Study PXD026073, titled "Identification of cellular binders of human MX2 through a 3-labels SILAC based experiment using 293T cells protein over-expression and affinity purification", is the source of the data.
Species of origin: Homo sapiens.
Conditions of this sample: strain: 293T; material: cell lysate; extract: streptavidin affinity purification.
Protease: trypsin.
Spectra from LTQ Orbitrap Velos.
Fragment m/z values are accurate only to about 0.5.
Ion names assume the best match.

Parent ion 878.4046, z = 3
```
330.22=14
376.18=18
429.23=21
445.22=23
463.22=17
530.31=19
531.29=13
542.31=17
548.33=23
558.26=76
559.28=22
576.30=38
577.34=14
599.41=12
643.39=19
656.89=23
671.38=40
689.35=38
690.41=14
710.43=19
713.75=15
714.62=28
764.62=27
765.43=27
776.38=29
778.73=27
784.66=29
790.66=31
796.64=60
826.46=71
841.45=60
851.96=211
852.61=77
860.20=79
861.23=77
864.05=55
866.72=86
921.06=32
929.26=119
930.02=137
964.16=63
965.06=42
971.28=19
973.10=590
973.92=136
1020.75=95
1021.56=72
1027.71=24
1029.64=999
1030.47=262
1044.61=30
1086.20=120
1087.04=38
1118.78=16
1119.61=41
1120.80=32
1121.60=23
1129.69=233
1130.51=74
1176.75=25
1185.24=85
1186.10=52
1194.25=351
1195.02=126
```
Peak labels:
b(4)-H2O: 445.22
b(5)-H2O: 558.26
b(5)-H2O M+1: 559.28
b(5): 576.30
b(5) M+1: 577.34
y(10)^2: 656.89
b(6)-H2O: 671.38
b(6): 689.35
b(6) M+1: 690.41
b(7): 776.38
y(15)^2: 929.26
y(16)^2: 973.10
y(17)-H2O^2 or y(17)-NH3^2: 1020.75
y(17)^2: 1029.64
y(18)^2: 1086.20
y(19)^2: 1129.69
y(20)-H2O^2: 1185.24
y(20)^2: 1194.25
Top candidate: FVESILSNNTTDDHC(+57.02)QEFVNQK(+8.01)
Est. probability: 0.99
Lower-ranked matches: none found
Mods: carbamidomethylation on C15 and a heavy SILAC label on K22 | Chemical formula: C105[13C]6H169N29[15N]2O41S | Monoisotopic mass: 2632.1955 Da | Mass error: -1.3 ppm | Matched intensity: 55% | Cleavages seen: 7 of 21 | Organism: Homo sapiens | Observed mass: 2632.192 Da | Residues whose order the peaks leave open: F1-V2, N8-D12, D13-K22